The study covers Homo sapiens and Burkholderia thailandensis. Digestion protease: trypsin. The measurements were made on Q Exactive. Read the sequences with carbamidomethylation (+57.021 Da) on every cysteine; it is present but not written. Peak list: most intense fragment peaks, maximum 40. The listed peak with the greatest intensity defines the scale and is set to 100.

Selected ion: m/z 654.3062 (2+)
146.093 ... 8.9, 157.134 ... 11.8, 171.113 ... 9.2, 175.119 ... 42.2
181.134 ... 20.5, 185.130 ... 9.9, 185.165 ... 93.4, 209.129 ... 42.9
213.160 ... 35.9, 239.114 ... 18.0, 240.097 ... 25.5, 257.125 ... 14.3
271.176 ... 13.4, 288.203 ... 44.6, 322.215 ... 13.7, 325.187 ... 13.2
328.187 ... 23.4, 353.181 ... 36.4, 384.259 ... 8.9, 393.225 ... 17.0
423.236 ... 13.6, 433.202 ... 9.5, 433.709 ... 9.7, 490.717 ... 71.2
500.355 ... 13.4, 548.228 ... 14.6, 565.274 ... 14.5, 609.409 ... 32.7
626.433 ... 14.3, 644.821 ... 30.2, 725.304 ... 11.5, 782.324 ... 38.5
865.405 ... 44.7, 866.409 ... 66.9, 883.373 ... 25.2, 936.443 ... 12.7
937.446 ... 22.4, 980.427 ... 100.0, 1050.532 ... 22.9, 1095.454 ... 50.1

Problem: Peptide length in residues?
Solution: Length: 12 residues.

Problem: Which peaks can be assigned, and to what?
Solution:
* 175.12 = y1
* 185.17 = a2
* 213.16 = b2
* 328.19 = b3
* 393.23 = y3
* 490.72 = y9^2+
* 548.23 = y10^2+
* 565.27 = y5
* 725.30 = y6
* 782.32 = y7
* 883.37 = y8
* 980.43 = y9
* 1095.45 = y10

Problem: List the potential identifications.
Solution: VIDPTGCGDAFR
Confidence: confident, 99%

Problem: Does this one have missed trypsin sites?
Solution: No.